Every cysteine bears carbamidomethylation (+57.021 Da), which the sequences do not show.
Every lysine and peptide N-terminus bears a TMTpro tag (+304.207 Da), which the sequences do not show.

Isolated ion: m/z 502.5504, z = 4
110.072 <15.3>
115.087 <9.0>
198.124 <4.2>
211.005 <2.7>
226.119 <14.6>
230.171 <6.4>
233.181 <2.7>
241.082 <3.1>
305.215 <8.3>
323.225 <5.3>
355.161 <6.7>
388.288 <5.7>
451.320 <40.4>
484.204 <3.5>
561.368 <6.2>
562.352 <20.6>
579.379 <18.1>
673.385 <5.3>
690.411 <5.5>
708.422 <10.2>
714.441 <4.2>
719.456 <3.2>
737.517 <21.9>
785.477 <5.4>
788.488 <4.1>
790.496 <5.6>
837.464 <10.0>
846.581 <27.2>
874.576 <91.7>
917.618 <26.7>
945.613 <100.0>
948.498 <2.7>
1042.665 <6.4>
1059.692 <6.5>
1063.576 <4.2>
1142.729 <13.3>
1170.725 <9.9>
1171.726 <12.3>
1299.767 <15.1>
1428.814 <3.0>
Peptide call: KHAPQEEQK, probability 99%
Modified residues: only the fixed ones
Chemical formula: C70[13C]21H150N18[15N]6O25
Calculated mass: 2006.1731 Da
Matched intensity: 87%
Backbone bonds with an ion: 8 of 8
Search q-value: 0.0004
Order taken from the database: none
Ions assigned:
110.072 <15.3> "imm. H"
115.087 <9.0> "?"
198.124 <4.2> "PQ-CO internal"
211.005 <2.7> "?"
226.119 <14.6> "PQ internal"
230.171 <6.4> "?"
233.181 <2.7> "?"
241.082 <3.1> "?"
305.215 <8.3> "intact tag"
323.225 <5.3> "?"
355.161 <6.7> "PQE internal"
388.288 <5.7> "?"
451.320 <40.4> "y1"
484.204 <3.5> "PQEE internal"
561.368 <6.2> "y2-H2O"
562.352 <20.6> "y2-NH3"
579.379 <18.1> "y2"
673.385 <5.3> "?"
690.411 <5.5> "y3-H2O"
708.422 <10.2> "y3"
714.441 <4.2> "?"
719.456 <3.2> "?"
737.517 <21.9> "b1"
785.477 <5.4> "?"
788.488 <4.1> "?"
790.496 <5.6> "?"
837.464 <10.0> "y4"
846.581 <27.2> "a2"
874.576 <91.7> "b2"
917.618 <26.7> "a3"
945.613 <100.0> "b3"
948.498 <2.7> "y5-NH3"
1042.665 <6.4> "b4"
1059.692 <6.5> "?"
1063.576 <4.2> "?"
1142.729 <13.3> "a5"
1170.725 <9.9> "b5"
1171.726 <12.3> "b5 iso1"
1299.767 <15.1> "b6"
1428.814 <3.0> "b7"

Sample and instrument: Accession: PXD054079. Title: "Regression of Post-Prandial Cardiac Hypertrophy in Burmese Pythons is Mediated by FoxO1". Taxonomy: Python bivittatus. Conditions of this sample: material: heart ventricle tissue; mixed: pooled feeding timepoints (TMT multiplex). The protease here was trypsin. Acquired on Q Exactive HF-X. Processing: isotope clusters collapsed and converted to charge 1; other peaks left as measured.